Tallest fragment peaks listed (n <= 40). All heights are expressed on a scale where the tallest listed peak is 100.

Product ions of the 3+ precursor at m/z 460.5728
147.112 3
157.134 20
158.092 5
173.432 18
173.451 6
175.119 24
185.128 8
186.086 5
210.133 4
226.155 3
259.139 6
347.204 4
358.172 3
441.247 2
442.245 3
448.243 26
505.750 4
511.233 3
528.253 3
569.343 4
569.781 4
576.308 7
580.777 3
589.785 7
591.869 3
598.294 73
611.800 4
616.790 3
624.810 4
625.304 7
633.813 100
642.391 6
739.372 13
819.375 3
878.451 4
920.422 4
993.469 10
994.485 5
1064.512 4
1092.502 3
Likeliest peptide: IAGQDRYQTATR - 99%
Elemental formula: C57H94N20O20
Calculated mass: 1378.6953 Da
Explained intensity: 72%
Backbone bonds with an ion: 8 of 11
Ion assignments:
175.119: y1
347.204: y3
576.308: y5
739.372: y6
505.750: y8(2+)
569.781: y9(2+)
598.294: y10(2+)
633.813: y11(2+)
185.128: b2
158.092: y1-17
259.139: y2-17
878.451: y7-17
993.469: y8-17
589.785: y10-17(2+)
624.810: y11-18(2+)
625.304: y11-17(2+)
157.134: a2
186.086: int GQ

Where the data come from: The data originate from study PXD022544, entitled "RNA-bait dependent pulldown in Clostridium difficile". The biological material was derived from Clostridioides difficile 630. The enzyme used for digestion was trypsin. Spectra from Orbitrap Fusion, fragmentation method HCD.